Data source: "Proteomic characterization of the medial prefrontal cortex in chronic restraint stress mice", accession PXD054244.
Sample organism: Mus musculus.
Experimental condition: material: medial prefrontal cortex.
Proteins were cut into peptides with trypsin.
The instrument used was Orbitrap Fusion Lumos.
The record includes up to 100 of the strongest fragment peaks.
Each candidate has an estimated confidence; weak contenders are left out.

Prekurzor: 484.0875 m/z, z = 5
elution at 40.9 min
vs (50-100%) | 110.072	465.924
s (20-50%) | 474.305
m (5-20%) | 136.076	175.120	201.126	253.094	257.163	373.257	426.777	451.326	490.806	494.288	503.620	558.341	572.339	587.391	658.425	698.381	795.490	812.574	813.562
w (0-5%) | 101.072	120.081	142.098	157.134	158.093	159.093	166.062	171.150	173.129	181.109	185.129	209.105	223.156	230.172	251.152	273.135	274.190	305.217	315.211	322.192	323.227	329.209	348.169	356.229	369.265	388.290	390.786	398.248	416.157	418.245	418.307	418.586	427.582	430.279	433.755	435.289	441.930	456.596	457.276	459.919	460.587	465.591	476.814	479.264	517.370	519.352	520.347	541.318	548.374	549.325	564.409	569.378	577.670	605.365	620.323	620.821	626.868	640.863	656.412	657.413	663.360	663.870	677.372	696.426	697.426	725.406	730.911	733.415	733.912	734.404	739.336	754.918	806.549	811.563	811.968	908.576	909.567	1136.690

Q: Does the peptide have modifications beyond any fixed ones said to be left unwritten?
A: Yes, it has a TMTpro tag on the N-terminus and a TMTpro tag on K1.

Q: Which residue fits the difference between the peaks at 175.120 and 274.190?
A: The gap equals 99.070 and corresponds to valine (V), which has a residue mass of 99.068.

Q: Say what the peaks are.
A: 175.120 -> y1 | 274.190 -> y2 | 373.257 -> y3 | 474.305 -> y4 | 587.391 -> y5 | 658.425 -> y6 | 795.490 -> y7 | 398.248 -> y7 2+ | 908.576 -> y8 | 1136.690 -> y10 | 369.265 -> b1 2+ | 426.777 -> b2 2+ | 490.806 -> b3 2+ | 572.339 -> b4 2+ | 640.863 -> b5 2+ | 427.582 -> b5 3+ | 698.381 -> b6 2+ | 465.924 -> b6 3+ | 754.918 -> b7 2+ | 503.620 -> b7 3+ | 541.318 -> b8 3+ | 158.093 -> y1-NH3 | 257.163 -> y2-NH3 | 356.229 -> y3-NH3 | 457.276 -> y4-NH3 | 569.378 -> y5-H2O | 157.134 -> int AL-CO | 173.129 -> int TV-CO | 181.109 -> int HA-CO | 185.129 -> int AL | 201.126 -> int TV | 209.105 -> int HA | 223.156 -> int LH-CO | 251.152 -> int LH | 253.094 -> int HD | 322.192 -> int LHA | 416.157 -> int YHD | 479.264 -> int HDIL | 101.072 -> Imm-Q | 110.072 -> Imm-H | 136.076 -> Imm-Y | 305.217 -> tag ion

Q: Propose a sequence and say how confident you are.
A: [TMTpro]-K[TMTpro]DQYHDILHALTVVR 99%

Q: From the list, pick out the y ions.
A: y1, y2, y3, y4, y5, y6, y7, y8 and y10.